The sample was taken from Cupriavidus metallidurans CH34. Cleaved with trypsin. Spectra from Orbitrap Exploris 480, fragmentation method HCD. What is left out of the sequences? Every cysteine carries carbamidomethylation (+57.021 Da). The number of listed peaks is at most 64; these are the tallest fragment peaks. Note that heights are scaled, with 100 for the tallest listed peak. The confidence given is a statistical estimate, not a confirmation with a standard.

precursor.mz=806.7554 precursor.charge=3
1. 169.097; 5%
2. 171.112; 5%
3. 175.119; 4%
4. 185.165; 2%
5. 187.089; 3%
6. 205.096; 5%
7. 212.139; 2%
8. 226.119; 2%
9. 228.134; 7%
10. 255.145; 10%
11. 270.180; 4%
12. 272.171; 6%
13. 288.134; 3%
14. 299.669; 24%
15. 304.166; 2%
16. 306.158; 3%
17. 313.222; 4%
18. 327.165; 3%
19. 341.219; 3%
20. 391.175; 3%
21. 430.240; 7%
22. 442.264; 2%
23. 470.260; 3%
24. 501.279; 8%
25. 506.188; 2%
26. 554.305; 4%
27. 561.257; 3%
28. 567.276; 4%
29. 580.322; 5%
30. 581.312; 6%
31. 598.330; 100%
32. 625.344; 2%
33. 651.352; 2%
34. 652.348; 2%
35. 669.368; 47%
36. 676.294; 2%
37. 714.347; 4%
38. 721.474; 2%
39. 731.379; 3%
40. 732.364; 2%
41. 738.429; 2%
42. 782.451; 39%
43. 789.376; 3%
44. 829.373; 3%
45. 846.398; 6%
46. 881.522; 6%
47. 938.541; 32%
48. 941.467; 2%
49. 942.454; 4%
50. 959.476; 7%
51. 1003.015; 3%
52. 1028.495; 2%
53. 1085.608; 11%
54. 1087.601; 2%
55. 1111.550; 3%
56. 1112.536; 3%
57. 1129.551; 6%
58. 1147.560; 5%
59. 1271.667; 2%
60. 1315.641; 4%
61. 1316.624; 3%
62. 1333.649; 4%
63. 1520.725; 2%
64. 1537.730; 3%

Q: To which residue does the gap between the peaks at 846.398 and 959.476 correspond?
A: Delta = 113.078; match: leucine or isoleucine (L/I) (residue mass 113.084).

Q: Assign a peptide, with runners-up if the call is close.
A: GLGLENFDISTWFGVLAPAGTPR - high, 99%

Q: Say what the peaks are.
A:
| m/z | ion |
|---|---|
| 169.097 | int AP |
| 171.112 | b2 |
| 175.119 | y1 |
| 205.096 | int FG |
| 226.119 | int PAG |
| 228.134 | b3 |
| 255.145 | y2-NH3 |
| 270.180 | int GVL |
| 272.171 | y2 |
| 288.134 | int TW |
| 299.669 | y6++ |
| 304.166 | int FGV |
| 313.222 | a4 |
| 327.165 | int PAGT |
| 341.219 | b4 |
| 391.175 | int WFG |
| 430.240 | y4 |
| 442.264 | a5 |
| 470.260 | b5 |
| 501.279 | y5 |
| 506.188 | int ENFD |
| 567.276 | b6-NH3 |
| 580.322 | y6-H2O |
| 598.330 | y6 |
| 651.352 | y7-H2O |
| 669.368 | y7 |
| 714.347 | b7-NH3 |
| 782.451 | y8 |
| 829.373 | b8-NH3 |
| 846.398 | b8 |
| 881.522 | y9 |
| 938.541 | y10 |
| 941.467 | b9-H2O |
| 942.454 | b9-NH3 |
| 959.476 | b9 |
| 1028.495 | b10-H2O |
| 1085.608 | y11 |
| 1129.551 | b11-H2O |
| 1147.560 | b11 |
| 1315.641 | b12-H2O |
| 1316.624 | b12-NH3 |
| 1333.649 | b12 |
| 1537.730 | b14 |